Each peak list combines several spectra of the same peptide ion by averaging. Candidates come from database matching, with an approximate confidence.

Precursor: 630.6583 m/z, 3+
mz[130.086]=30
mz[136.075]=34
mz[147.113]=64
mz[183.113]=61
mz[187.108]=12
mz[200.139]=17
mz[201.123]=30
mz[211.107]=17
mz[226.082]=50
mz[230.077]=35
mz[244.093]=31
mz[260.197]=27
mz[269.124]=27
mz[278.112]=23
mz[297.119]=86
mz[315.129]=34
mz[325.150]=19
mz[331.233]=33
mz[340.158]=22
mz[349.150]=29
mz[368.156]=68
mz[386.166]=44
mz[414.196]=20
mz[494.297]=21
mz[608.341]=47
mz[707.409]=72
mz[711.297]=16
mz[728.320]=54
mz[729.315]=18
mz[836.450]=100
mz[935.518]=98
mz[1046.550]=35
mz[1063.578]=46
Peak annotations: 836.45 (y7), 935.52 (y8), 297.12 (b3-H2O), 707.41 (y6), 368.16 (b4-H2O), 147.11 (y1), 728.32 (b7), 226.08 (b2-H2O), 608.34 (y5), 1063.58 (y9), 386.17 (b4), 1046.55 (y9-NH3), 230.08 (internal ND), 315.13 (b3), 136.08 (Y immonium), 331.23 (y3), 244.09 (b2), 130.09 (y1-NH3), 349.15 (internal NYA), 260.20 (y2), 278.11 (internal NY), 494.30 (y4), 414.20 (internal ALND), 729.32 (b7 iso1), 711.30 (b7-NH3)
Best candidate: ENAALNDVQVEVNYAIK
Confidence in the match: 0.99
PTMs: none | Formula: C82H132N22O29 | Calculated mass: 1888.9531 Da | Matched intensity: 85% | Cleavages seen: 13 of 16 | Protein: N-acetylneuraminic acid outer membrane channel protein NanC (nanC, P69856) | Protein's organism: Escherichia coli

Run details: Sampled organism(s): Escherichia coli. Fragment ions were generated by HCD.